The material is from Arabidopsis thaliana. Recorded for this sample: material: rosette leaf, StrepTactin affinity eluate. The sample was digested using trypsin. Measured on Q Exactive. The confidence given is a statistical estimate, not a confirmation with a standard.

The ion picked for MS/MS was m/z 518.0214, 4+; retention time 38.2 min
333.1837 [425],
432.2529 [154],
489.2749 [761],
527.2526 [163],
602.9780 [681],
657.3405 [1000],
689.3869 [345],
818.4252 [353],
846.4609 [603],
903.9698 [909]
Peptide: VYDDEVRKFVESLGVE(cam)K (confidence 0.30); or VYDDEVRKFVESLGVEK(cam) (confidence 0.10)
Ion assignments (first sequence): y2+ = 333.18; y3+ = 432.25; y4+ = 489.27; y15+++ = 602.98; y16+++ = 657.34; y6+ = 689.39; y7+ = 818.43; y14++ = 846.46; y15++ = 903.97